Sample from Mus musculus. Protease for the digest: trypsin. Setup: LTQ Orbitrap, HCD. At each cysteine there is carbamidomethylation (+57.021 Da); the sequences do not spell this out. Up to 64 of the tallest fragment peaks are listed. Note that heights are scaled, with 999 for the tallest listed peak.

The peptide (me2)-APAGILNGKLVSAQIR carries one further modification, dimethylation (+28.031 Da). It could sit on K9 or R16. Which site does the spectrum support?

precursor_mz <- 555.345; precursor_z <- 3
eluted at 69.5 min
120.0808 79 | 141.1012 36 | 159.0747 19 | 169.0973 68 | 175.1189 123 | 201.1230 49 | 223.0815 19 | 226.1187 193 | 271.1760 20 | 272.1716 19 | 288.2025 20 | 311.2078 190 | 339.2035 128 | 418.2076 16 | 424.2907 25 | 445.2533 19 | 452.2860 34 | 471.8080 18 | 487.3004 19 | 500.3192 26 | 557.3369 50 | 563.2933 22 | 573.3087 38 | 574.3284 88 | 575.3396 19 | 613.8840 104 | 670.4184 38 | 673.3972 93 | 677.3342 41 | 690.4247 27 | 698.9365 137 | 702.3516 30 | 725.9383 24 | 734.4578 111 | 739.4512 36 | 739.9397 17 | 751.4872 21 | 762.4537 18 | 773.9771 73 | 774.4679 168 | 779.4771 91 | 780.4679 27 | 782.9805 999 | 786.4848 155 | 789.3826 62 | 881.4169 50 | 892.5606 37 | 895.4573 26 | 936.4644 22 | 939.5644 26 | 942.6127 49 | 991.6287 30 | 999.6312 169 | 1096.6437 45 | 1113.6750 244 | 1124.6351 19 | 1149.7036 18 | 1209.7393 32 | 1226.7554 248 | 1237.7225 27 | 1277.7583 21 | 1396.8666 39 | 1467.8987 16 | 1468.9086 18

The modification is on K9: (me2)-APAGILNGK(me2)LVSAQIR. Judged by y(1) at 175.1189, y(6) at 673.3972 and y(7) at 786.4848, the fit is to K9 and not to R16.

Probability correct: 90%
Ions assigned: 782.9805 y(15)^2+; 1226.7554 y(11); 1113.6750 y(10); 226.1187 int(PAG); 999.6312 y(9); 774.4679 y(15)-NH3^2+; 786.4848 y(7); 698.9365 y(13)^2+; 339.2035 int(PAGI); 175.1189 y(1); 734.4578 y(14)^2+; 613.8840 y(11)^2+; 673.3972 y(6); 574.3284 y(5); 773.9771 y(15)-H2O^2+; 169.0973 int(PA); 557.3369 y(10)^2+; 942.6127 y(8); 1096.6437 y(10)-NH3; 1396.8666 y(13); 670.4184 y(12)^2+; 141.1012 int(PA-CO); 452.2860 int(PAGIL); 1209.7393 y(11)-NH3; 991.6287 b(10); 690.4247 y(13)-NH3^2+; 500.3192 y(9)^2+; 725.9383 y(14)-NH3^2+; 271.1760 y(2)-NH3; 288.2025 y(2); 159.0747 int(SA); 487.3004 y(4); 1468.9086 y(14) isotope; 471.8080 y(8)^2+; 1467.8987 y(14)